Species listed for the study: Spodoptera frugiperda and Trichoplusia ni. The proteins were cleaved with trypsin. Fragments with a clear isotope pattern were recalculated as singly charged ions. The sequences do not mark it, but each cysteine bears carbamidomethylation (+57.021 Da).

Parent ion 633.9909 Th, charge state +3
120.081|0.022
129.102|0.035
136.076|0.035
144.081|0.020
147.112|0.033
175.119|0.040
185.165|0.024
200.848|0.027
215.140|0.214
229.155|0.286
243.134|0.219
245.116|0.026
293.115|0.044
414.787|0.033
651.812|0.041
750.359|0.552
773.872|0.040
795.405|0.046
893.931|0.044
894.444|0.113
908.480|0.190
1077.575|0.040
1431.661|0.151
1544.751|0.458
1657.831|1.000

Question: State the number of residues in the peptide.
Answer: Residues: 15.

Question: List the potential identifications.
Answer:
1. LEIIERPPSDPEWYR (prob. 99%)

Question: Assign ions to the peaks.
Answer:
175.119  y1
750.359  y5
651.812  y10²⁺
1431.661  y11
1544.751  y12
1657.831  y13
893.931  y14²⁺
243.134  b2
215.140  a2
136.076  imm Y

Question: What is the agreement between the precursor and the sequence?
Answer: From the calculated m/z, 633.9915, an error of -0.9 ppm follows.

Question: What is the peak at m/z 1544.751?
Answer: That's y12 at m/z 1544.751, in other words the last 12 residues (IERPPSDPEWYR), charge 1+.

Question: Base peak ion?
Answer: m/z 1657.831 is identified as y13, representing the last 13 residues (IIERPPSDPEWYR), charge 1+.

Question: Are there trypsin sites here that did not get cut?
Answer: It has none.